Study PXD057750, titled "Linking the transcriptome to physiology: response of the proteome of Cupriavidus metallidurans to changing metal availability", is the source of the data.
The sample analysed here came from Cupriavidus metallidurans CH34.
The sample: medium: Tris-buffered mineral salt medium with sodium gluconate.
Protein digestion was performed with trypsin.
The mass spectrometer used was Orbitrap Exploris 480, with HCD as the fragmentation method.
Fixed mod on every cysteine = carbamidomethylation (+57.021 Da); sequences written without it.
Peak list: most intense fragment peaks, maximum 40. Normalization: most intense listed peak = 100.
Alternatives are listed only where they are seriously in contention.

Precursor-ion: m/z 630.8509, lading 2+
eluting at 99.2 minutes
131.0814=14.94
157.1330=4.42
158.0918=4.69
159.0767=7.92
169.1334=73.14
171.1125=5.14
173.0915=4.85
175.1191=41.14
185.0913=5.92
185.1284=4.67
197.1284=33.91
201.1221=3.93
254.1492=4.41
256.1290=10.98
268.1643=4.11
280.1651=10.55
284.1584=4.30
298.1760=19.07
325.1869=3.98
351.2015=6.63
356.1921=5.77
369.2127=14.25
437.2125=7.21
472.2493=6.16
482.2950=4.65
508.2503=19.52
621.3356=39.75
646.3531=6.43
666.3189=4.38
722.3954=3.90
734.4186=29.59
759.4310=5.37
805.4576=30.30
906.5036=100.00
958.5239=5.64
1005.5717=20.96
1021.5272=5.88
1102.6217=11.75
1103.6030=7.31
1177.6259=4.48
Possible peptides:
#1 SAPVTAIIAFDR (0.99)
PTMs: none; Theoretical neutral mass: 1259.6874 Da; Precursor mass error: -0.1 ppm; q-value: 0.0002; Protein match: Putative NADH dehydrogenase/NAD(P)H nitroreductase Rmet_1009 (rutE, Q1LPN1); Taxon: Cupriavidus metallidurans; Neutral mass: 1259.687 Da
Peak identities: 175.1191 = y1+ | 437.2125 = y3+ | 508.2503 = y4+ | 621.3356 = y5+ | 734.4186 = y6+ | 805.4576 = y7+ | 906.5036 = y8+ | 1005.5717 = y9+ | 1102.6217 = y10+ | 159.0767 = b2+ | 256.1290 = b3+ | 158.0918 = y1-NH3+ | 131.0814 = a2+ | 157.1330 = internal AI-CO | 169.1334 = internal PV-CO | 173.0915 = internal TA | 185.1284 = internal AI | 197.1284 = internal PV | 201.1221 = internal VT | 268.1643 = internal APV | 280.1651 = internal PVT-H2O | 298.1760 = internal PVT | 369.2127 = internal APVT | 482.2950 = internal PVTAI